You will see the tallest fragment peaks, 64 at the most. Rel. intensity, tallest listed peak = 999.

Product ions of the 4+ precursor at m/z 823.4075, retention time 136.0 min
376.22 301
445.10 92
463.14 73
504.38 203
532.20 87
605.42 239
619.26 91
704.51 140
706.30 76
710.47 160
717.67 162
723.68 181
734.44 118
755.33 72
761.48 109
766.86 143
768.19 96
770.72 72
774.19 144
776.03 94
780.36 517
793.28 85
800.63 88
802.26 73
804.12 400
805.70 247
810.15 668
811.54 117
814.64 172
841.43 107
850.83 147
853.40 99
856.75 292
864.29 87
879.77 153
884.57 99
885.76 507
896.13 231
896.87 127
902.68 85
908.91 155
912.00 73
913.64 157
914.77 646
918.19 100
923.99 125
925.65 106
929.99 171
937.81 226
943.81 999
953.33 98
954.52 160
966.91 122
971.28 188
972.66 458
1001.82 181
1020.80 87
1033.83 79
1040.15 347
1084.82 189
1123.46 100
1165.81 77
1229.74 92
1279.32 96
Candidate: (ac)-MDSSSSSSAAGLGAVDPQLQHFIEVETQK(tmt) 99%
Mods: acetylation on the N-terminus and a TMT 6/10/11-plex tag on K29; Molecular formula: C137[13C]4H225N36[15N]O51S; Calculated monoisotopic mass: 3289.5975 Da; Mass error: +1.0 ppm; Explained intensity: 59%; Cleavages seen: 18 of 28; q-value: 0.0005; Species: Homo sapiens; Observed mass: 3289.601 Da
Peak identities:
376.22 301 y1 or b3
445.10 92 b4-H2O
463.14 73 b4
504.38 203 y2
532.20 87 b5-H2O
605.42 239 y3
619.26 91 b6-H2O
704.51 140 unassigned
706.30 76 b7-H2O
710.47 160 unassigned
717.67 162 unassigned
723.68 181 y17+++
734.44 118 y4
755.33 72 unassigned
761.48 109 unassigned
766.86 143 unassigned
768.19 96 unassigned
770.72 72 unassigned
774.19 144 unassigned
776.03 94 unassigned
780.36 517 y19+++
793.28 85 b8-H2O
800.63 88 unassigned
802.26 73 unassigned
804.12 400 y20+++
805.70 247 unassigned
810.15 668 unassigned
811.54 117 unassigned
814.64 172 unassigned
841.43 107 unassigned
850.83 147 unassigned
853.40 99 unassigned
856.75 292 y22+++
864.29 87 b9-H2O
879.77 153 unassigned
884.57 99 unassigned
885.76 507 y23+++
896.13 231 unassigned
896.87 127 unassigned
902.68 85 b19++
908.91 155 unassigned
912.00 73 unassigned
913.64 157 y13++
914.77 646 y24+++
918.19 100 unassigned
923.99 125 unassigned
925.65 106 unassigned
929.99 171 unassigned
937.81 226 unassigned
943.81 999 y25+++
953.33 98 b10
954.52 160 unassigned
966.91 122 unassigned
971.28 188 y14++
972.66 458 y26+++
1001.82 181 y27+++
1020.80 87 y15++
1033.83 79 unassigned
1040.15 347 y28+++
1084.82 189 y17++
1123.46 100 b12
1165.81 77 unassigned
1229.74 92 b24++
1279.32 96 b25++

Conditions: This one is from Homo sapiens. Sample details: fraction: 17. Enzymatic digestion was performed using trypsin. Precursors were fragmented using CID; instrument: Orbitrap Fusion Lumos. Fragment masses are of low resolution, good to about 0.5 m/z.